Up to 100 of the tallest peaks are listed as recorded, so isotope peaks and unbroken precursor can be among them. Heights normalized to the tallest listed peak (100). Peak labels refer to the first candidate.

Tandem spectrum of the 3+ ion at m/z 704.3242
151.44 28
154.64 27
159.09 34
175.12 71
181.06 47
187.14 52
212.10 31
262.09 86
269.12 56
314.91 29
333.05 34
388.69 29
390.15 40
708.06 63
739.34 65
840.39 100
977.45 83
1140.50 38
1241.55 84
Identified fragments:
175.12 → y1
212.10 → internal PN
262.09 → b2
269.12 → internal PNG
390.15 → b3
739.34 → y6
840.39 → y7
977.45 → y8
1140.50 → y9
1241.55 → y10
Proposed peptide: NM(+15.99)QLPNGVTYHTGTYQDR
Posterior probability: 90%
PTMs: oxidation on M2
Formula: C89H135N27O31S
Calculated mass: 2109.9538 Da
Backbone bonds with an ion: 8 of 17
Stretches of unproven order: N1-M2, L4-V8, G13-D17

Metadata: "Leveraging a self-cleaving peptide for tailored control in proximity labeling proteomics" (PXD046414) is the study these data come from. The sample analysed here came from Homo sapiens. Digest: trypsin. Source instrument: Q Exactive HF. The software merged each recognised isotope cluster into one peak at charge 1.